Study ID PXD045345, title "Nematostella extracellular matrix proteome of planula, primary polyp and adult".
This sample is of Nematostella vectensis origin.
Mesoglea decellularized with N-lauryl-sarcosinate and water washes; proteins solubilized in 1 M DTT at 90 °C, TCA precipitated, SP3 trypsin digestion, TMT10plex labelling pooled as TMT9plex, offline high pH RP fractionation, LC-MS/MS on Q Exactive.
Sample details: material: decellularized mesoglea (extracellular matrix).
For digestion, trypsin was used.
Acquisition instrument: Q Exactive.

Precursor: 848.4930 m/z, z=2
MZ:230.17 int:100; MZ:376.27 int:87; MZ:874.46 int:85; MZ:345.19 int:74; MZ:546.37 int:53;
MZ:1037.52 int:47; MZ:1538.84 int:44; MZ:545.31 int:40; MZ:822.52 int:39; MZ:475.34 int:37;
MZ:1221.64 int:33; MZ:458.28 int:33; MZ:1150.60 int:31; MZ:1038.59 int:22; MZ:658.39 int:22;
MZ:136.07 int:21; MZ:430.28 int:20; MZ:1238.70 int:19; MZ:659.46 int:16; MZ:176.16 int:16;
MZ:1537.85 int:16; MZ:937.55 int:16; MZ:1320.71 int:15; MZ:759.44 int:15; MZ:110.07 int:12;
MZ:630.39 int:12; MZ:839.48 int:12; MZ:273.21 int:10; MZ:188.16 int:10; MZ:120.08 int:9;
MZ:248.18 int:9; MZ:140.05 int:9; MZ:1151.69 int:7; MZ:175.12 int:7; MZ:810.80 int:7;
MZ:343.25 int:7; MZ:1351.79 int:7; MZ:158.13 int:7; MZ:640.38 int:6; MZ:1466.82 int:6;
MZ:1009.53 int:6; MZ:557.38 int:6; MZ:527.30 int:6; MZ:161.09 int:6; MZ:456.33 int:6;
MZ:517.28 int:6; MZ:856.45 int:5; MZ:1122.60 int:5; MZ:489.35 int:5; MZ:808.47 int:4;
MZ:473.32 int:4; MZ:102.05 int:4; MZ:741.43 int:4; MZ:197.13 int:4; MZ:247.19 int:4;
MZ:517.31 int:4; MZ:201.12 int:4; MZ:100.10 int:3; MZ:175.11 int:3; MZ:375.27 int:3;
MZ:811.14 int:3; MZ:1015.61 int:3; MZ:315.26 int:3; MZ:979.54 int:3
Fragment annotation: 136.07 immonium Y; 201.12 int(IS); 230.17 tag ion; 345.19 b1; 376.27 y1; 430.28 a2; 458.28 b2; 475.34 y2; 517.31 a3; 527.30 b3-H2O; 545.31 b3; 546.37 y3; 630.39 a4; 640.38 b4-H2O; 658.39 b4; 659.46 y4; 741.43 b5-H2O; 759.44 b5; 822.52 y5; 839.48 p-H2O++; 856.45 b6-H2O; 874.46 b6; 937.55 y6; 1009.53 a7; 1037.52 b7; 1038.59 y7; 1122.60 a8; 1150.60 b8; 1221.64 b9; 1238.70 y9; 1320.71 b10; 1351.79 y10
Hits:
* [+229.1629]-DISLTDYIAVK[+229.1629]: 99%
Formula: C72[13C]8H132N14[15N]2O23
Monoisotopic mass: 1694.9860 Da
Mass error: -8.6 ppm
Bond coverage: 10 of 10
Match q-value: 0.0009
From protein: Small ribosomal subunit protein uS7 domain-containing protein (NEMVEDRAFT_v1g160743, A7RMZ3)
Position in protein: 37-47
Species: Nematostella vectensis
Measured neutral mass: 1694.971 Da
Order not fixed by the main ion series: none